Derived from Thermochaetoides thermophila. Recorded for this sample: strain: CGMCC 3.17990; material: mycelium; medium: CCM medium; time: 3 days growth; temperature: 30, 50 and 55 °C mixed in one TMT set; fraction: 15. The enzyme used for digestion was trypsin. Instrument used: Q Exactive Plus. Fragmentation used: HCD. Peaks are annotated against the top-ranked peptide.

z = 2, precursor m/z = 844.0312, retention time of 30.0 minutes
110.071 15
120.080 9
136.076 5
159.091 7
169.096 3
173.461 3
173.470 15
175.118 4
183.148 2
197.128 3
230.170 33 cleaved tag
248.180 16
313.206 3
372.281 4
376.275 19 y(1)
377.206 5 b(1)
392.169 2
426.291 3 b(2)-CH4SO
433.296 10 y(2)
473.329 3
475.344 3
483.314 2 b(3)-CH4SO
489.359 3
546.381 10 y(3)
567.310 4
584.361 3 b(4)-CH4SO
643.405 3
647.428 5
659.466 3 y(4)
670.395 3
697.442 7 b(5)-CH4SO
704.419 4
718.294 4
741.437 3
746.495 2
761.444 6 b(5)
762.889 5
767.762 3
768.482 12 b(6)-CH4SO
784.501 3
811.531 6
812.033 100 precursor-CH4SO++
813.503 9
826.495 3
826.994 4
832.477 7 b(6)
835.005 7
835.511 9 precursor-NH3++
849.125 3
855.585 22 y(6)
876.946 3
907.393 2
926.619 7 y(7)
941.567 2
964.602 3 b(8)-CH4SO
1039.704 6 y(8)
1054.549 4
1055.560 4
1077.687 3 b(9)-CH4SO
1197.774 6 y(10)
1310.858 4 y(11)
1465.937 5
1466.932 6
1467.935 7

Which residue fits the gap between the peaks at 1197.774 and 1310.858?
Delta = 113.084; match: leucine or isoleucine (L/I) (residue mass 113.084).

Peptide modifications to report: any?
Yes. Present: a TMT 6/10/11-plex tag on the N-terminus, oxidation on M1 and a TMT 6/10/11-plex tag on K12.

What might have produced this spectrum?
1. [TMT6plex]-M[Oxidation]IGTLAPVILGK[TMT6plex] (0.99)

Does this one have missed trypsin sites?
None were missed.